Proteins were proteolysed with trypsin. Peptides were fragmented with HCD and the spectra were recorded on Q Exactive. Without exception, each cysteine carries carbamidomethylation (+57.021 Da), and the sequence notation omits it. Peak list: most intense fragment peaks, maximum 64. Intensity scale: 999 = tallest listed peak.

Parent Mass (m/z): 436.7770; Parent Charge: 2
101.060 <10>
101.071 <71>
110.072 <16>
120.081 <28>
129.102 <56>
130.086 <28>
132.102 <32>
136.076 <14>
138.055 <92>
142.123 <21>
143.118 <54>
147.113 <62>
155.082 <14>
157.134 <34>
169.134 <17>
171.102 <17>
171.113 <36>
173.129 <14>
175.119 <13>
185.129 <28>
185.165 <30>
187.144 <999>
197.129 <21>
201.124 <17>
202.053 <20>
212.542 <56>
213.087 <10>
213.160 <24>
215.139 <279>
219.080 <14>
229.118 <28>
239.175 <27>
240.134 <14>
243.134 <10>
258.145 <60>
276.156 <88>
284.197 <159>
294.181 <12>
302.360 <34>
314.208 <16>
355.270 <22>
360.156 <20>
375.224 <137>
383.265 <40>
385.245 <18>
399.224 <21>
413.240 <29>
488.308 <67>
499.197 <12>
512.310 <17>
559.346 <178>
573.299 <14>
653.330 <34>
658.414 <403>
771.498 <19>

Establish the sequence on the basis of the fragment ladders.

Given a precursor m/z of 436.7770 and a charge of 2+, the neutral mass equals 871.539 Da.

y series (read from the C-terminus; start 19.018, water plus a proton):
y1 147.113: +128.095 = K
y2 276.156: +129.043 = perhaps E
y3 375.224: +99.068 = V
y4 488.308: +113.084 = L/I
y5 559.346: +71.038 = A
y6 658.414: +99.068 = V
y7 771.498: +113.084 = L/I
Delta (MH+ - last y): 101.05 = T

The b series goes from the N-terminus, and its starting value is a proton (1.007):
b2 215.139: +214.132 = a gap that may be L/I + T (this step gives no order)
b3 314.208: +99.069 = V
b4 385.245: +71.037 = A

From these steps alone: TLVALV[129.043 Da]K. I and L are not distinguished.

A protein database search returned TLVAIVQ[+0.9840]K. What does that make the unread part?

The gap of 129.043 is Q[+0.9840], calculated 129.043.
The whole peptide comes to 871.538 Da, against 871.539 measured.

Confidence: 99%
Peak assignments:
mz,ion
187.144,a2
658.414,y6
215.139,b2
559.346,y5
284.197,internal-LVA
375.224,y3
276.156,y2
488.308,y4
147.113,y1
258.145,y2-H2O
129.102,y1-H2O
143.118,internal-VA-CO
383.265,internal-VAIV
171.113,internal-VA
157.134,internal-AI-CO
185.165,internal-LV-CO
413.240,internal-AIVQ[+0.9840]
130.086,y1-NH3
229.118,internal-VQ[+0.9840]
185.129,internal-AI
213.160,internal-LV
197.129,b2-H2O
771.498,y7
385.245,b4
201.124,internal-VQ[+0.9840]-CO
314.208,b3